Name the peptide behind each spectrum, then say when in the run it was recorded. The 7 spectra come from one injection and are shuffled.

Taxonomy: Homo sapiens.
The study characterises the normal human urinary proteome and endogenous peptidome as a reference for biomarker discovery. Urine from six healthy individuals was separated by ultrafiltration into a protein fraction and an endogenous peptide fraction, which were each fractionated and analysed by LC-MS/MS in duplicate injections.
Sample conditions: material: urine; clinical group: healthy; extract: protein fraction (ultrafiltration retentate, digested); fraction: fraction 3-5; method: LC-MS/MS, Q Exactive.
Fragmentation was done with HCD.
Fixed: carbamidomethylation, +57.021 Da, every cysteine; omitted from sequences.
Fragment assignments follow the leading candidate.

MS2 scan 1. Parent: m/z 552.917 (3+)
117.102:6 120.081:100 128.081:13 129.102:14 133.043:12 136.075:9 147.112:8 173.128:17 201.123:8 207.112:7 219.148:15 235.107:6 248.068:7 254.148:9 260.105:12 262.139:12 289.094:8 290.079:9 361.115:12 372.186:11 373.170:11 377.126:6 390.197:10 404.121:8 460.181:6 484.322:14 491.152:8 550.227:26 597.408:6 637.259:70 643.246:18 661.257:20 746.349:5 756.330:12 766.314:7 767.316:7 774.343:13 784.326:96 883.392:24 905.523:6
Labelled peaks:
ion	m/z
imm(F)	120.081
y1-18	129.102
imm(C(cam))	133.043
y1	147.112
int FS-28	207.112
int FS	235.107
int SC	248.068
b2	260.105
y2	262.139
int CQ	289.094
int CE	290.079
int CEA	361.115
y3-18	372.186
y3-17	373.170
y3	390.197
int CQD	404.121
b4	460.181
int SCQD	491.152
y4	550.227
y5	637.259
b7-18	643.246
b7	661.257
a8	746.349
b8-18	756.330
y6-18	766.314
b8	774.343
y6	784.326
y7	883.392
Possible sequences:
  VCEAGSGLVFSCQDK: 0.99
Retention time: 27.7 min

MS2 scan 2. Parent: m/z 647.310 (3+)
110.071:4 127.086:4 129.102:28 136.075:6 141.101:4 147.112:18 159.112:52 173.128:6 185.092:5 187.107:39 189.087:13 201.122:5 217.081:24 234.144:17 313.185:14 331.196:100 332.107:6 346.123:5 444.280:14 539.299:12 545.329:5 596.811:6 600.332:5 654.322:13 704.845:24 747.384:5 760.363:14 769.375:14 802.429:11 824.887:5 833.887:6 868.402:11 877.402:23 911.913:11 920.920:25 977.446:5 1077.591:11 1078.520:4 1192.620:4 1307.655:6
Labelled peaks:
ion	m/z
y1-18	129.102
y1	147.112
a2	159.112
int PS	185.092
b2	187.107
int SE-28	189.087
int SE	217.081
y2	234.144
y3-18	313.185
y3	331.196
int TN[Deamidated]D	332.107
int SEE	346.123
y4	444.280
y9^2	539.299
y5	545.329
y10^2	596.811
y11^2	654.322
y12^2	704.845
y13-18^2	760.363
y13^2	769.375
y7	802.429
y14-18^2	824.887
y14^2	833.887
y15-18^2	868.402
y15^2	877.402
y16-18^2	911.913
y16^2	920.920
y9	1077.591
y10	1192.620
y11	1307.655
Possible sequences:
  VSSEETN[Deamidated]DFKQETLPSK: 0.99
Retention time: 21.7 min

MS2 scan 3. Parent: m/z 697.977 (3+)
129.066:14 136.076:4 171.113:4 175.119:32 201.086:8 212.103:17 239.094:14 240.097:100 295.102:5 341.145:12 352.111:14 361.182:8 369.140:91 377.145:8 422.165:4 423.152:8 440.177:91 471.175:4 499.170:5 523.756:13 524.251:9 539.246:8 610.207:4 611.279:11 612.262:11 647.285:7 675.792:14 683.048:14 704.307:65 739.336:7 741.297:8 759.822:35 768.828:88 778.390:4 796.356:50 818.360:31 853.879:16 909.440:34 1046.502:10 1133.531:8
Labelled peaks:
ion	m/z
imm(Y)	136.076
int AV	171.113
y1	175.119
int EA	201.086
b2-17	240.097
y3	361.182
b3-17	369.140
b4-17	440.177
y9^2	523.756
y4	524.251
b5-17	539.246
y5	611.279
y11^2	647.285
y12^2	675.792
y13^2	704.307
y6	739.336
y14-18^2	759.822
y14^2	768.828
y7	796.356
y15^2	818.360
y16^2	853.879
y8	909.440
y9	1046.502
y10	1133.531
Possible sequences:
  QQEAVEGGCSHLGQSYADR: 0.99
Retention time: 22.7 min

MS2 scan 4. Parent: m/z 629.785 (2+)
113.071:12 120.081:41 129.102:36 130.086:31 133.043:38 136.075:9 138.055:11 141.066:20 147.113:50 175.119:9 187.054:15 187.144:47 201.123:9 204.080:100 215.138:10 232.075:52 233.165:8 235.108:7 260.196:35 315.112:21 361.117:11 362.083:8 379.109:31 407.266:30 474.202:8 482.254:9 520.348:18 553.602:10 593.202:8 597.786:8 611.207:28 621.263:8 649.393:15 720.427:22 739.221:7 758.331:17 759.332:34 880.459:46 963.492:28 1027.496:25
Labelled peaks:
ion	m/z
imm(F)	120.081
y1-18	129.102
y1-17	130.086
a1	133.043
y1	147.113
a2	204.080
b2	232.075
y2	260.196
b3-64	315.112
int CAE	361.117
b3	379.109
y3	407.266
int CAEL	474.202
y4	520.348
precursor-64^2	597.786
y5	649.393
y6	720.427
b6	739.221
y7	880.459
y8-64	963.492
y8	1027.496
Possible sequences:
  CAM[Oxidation]CAELFLK: 0.99
Retention time: 30.7 min

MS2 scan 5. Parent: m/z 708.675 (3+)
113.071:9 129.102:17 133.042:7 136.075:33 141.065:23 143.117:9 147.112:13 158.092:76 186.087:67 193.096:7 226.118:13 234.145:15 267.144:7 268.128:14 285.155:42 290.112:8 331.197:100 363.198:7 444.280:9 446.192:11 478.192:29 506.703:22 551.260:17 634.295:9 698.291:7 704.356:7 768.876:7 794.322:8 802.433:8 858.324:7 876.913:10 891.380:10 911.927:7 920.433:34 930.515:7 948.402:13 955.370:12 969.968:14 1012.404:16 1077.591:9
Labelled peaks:
ion	m/z
y1-18	129.102
y1	147.112
a2	158.092
b2	186.087
y2	234.145
b3-18	267.144
b3-17	268.128
b3	285.155
y3	331.197
y4	444.280
int TNDF	478.192
y12^2	704.356
y13^2	768.876
y7	802.433
y15^2	876.913
y16-17^2	911.927
y16^2	920.433
y8	930.515
y17^2	969.968
y9	1077.591
Possible sequences:
  NAVSSEETNDFKQETLPSK: 0.99
Looks chimeric with: EDSCQLGYSAGPCM[Oxidation]GMTSR (3+), giving y3 363.198, y5 551.260, y6 698.291, y7 858.324, y9 1012.404
Retention time: 23.6 min

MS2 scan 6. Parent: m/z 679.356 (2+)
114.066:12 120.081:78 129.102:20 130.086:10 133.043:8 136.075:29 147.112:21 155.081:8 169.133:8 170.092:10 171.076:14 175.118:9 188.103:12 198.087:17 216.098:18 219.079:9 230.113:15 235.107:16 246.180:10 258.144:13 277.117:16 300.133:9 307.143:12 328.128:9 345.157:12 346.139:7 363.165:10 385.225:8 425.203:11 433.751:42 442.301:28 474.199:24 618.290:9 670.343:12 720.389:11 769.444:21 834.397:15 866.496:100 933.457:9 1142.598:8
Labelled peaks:
ion	m/z
imm(F)	120.081
y1-18	129.102
y1-17	130.086
y1	147.112
a2	188.103
b2-18	198.087
b2	216.098
int SF	235.107
y2	246.180
int FE	277.117
b3-18	345.157
b3-17	346.139
b3	363.165
y7^2	385.225
int PPET	425.203
y8^2	433.751
y4	442.301
b4-18	474.199
precursor-18^2	670.343
y7	769.444
y8	866.496
y10	1142.598
Possible sequences:
  QSFEPPETPVVK: 0.99
Retention time: 26.9 min

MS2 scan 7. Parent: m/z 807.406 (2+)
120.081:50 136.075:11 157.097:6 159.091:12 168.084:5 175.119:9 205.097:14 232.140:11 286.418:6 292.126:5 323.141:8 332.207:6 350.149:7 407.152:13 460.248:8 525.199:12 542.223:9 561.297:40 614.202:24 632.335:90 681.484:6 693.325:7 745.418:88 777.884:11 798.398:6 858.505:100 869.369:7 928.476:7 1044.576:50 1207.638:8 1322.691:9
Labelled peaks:
ion	m/z
imm(F)	120.081
imm(Y)	136.075
int VG	157.097
imm(W)	159.091
y1	175.119
b2	205.097
y2	232.140
b3	292.126
int YW	350.149
b4	407.152
y4	460.248
y5	561.297
y6	632.335
y7	745.418
precursor-18^2	798.398
y8	858.505
b7	869.369
y9	1044.576
y10	1207.638
y11	1322.691
Possible sequences:
  FGSDYWLLATEVGR: 0.90
Retention time: 44.2 min